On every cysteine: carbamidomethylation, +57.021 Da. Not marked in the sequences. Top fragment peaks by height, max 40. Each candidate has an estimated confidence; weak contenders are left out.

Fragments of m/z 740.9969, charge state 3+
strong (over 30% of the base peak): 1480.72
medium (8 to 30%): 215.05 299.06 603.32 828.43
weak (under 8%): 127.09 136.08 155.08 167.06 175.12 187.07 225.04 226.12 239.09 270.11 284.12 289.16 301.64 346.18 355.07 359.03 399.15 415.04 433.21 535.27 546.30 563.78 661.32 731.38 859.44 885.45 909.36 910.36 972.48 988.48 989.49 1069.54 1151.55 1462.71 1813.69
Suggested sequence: GEPGEDGPSGPDGPSGPQGLSGNR
Confidence: 99%
Calculated monoisotopic mass: 2219.9679 Da | Precursor error: +0.4 ppm | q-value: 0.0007 | Neutral mass: 2219.969 Da
Peak assignments: 175.12 y1 | 187.07 b2 | 270.11 int DGP | 284.12 b3 | 289.16 y2 | 346.18 y3 | 399.15 int PGED | 433.21 y4 | 535.27 y11²⁺ | 546.30 y5 | 563.78 y12²⁺ | 603.32 y6 | 731.38 y7 | 828.43 y8 | 885.45 y9 | 972.48 y10 | 1069.54 y11

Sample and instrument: Origin (species): Xenopus laevis. Recorded for this sample: material: calvaria bone (frontoparietal); time: stage NF60 (metamorphic tadpole). Digestion was done with trypsin. Instrument for these spectra: Q Exactive HF-X. Peaks come from MaxQuant's processed lists, in which most multiply charged fragments are given as 1+.